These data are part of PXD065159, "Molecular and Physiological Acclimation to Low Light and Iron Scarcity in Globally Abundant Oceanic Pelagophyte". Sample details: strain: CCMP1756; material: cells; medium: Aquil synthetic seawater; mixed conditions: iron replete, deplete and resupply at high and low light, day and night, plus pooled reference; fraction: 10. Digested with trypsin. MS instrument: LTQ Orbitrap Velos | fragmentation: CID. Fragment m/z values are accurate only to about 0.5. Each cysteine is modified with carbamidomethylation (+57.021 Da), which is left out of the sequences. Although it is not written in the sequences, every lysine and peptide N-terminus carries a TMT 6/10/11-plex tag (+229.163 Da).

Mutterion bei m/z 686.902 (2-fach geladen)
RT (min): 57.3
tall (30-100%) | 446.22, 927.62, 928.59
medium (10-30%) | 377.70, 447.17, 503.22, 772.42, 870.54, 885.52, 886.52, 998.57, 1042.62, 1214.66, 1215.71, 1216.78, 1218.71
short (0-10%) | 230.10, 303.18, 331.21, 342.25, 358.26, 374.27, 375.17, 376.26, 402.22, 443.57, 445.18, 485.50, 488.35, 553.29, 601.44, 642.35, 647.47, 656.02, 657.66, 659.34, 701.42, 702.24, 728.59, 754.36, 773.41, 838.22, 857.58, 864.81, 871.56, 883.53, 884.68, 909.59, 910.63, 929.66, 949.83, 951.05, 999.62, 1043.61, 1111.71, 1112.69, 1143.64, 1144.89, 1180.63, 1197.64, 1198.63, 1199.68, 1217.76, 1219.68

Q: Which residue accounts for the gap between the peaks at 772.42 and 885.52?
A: With a residue mass of 113.08, leucine or isoleucine (L/I) matches the gap of 113.10.

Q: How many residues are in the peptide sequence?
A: 11 residues long.

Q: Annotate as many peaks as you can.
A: 488.35 y4; 601.44 y5; 870.54 y8; 927.62 y9; 1042.62 y10; 331.21 b1; 446.22 b2; 503.22 b3; 701.42 b5; 772.42 b6; 885.52 b7; 998.57 b8; 1111.71 b9; 1198.63 b10; 358.26 y3-17; 909.59 y9-18; 754.36 b6-18; 1180.63 b10-18; 303.18 a1; 447.17 b2 M+1; 871.56 y8 M+1; 886.52 b7 M+1; 928.59 y9 M+1; 999.62 b8 M+1; 1043.61 y10 M+1; 1112.69 b9 M+1; 1199.68 b10 M+1

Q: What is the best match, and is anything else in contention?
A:
- TDGPTALILSR (prob. 0.99)

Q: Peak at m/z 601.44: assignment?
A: m/z 601.44, ion y5, the last 5 residues (LILSR), charge 1+.

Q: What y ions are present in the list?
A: y4, y5, y8, y9 and y10.